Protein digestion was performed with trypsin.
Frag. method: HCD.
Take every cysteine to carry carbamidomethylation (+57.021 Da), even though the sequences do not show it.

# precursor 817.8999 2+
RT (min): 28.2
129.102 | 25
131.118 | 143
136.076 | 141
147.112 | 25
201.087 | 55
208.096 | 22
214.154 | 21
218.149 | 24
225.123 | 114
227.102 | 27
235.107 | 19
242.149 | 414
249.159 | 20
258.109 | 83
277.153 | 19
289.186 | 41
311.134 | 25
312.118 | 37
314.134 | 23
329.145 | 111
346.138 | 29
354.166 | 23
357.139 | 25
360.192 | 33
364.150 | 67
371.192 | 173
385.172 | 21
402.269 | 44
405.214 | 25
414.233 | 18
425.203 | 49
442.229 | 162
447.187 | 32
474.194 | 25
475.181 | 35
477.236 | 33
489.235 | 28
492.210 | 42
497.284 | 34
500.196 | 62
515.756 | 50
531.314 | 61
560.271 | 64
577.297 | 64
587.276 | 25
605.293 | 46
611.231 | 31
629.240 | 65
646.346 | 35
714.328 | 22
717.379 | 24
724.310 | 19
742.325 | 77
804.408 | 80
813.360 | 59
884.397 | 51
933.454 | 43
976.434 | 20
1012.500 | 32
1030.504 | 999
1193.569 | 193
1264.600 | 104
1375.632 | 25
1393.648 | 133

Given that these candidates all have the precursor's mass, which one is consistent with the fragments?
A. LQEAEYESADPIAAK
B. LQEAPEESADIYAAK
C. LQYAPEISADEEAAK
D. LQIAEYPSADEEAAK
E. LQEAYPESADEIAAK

Option E, LQEAYPESADEIAAK.

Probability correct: 0.99
Assigned peaks: 1030.504 [y10], 242.149 [b2], 1193.569 [y11], 371.192 [b3], 442.229 [b4], 136.076 [immonium Y], 1393.648 [y13], 225.123 [b2-NH3], 329.145 [int QEA], 1264.600 [y12], 258.109 [int QE], 804.408 [y8], 364.150 [int EAY], 629.240 [int PESADE], 577.297 [a5], 500.196 [int PESAD], 531.314 [y5], 201.087 [int EA], 515.756 [y10++], 425.203 [b4-NH3], 605.293 [b5], 402.269 [y4], 933.454 [y9], 492.210 [int QEAY], 289.186 [y3], 646.346 [y6], 1012.500 [y10-H2O], 346.138 [int EAY-H2O], 227.102 [int PE], 129.102 [y1-H2O], 311.134 [int QEA-H2O], 1375.632 [y13-H2O], 587.276 [b5-H2O], 147.112 [y1], 717.379 [y7], 218.149 [y2], 314.134 [int PES], 354.166 [b3-NH3], 385.172 [int PESA], 214.154 [a2], 235.107 [int AY], 414.233 [a4]